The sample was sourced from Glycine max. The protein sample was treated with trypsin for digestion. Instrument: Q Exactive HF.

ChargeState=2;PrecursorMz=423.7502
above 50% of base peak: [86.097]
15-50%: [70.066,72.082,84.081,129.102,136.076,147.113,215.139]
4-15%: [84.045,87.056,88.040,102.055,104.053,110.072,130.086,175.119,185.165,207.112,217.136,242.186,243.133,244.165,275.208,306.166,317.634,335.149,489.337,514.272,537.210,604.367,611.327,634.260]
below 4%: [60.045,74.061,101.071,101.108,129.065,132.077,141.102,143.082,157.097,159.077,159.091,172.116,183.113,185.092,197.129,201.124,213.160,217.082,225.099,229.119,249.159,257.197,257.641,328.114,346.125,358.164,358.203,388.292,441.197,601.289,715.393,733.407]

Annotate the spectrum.
y1 (147.11) | y2 (275.21) | y3 (388.29) | y4 (489.34) | y5 (604.37) | y6 (733.41) | b2 (243.13) | b3 (358.16) | y1-H2O (129.10) | y1-NH3 (130.09) | y2-H2O (257.20) | y6-H2O (715.39) | y6-H2O++ (358.20) | b4-H2O (441.20) | a2 (215.14) | int EDT-H2O (328.11) | int EDT (346.13) | imm. T (74.06) | imm. E-H2O (84.05) | imm. K-NH3 (84.08) | imm. L/I (86.10) | imm. D (88.04) | imm. K (101.11) | imm. E (102.06)

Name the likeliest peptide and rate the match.
LEDTIKK
Conf.: near certain, 99%
Could also be: none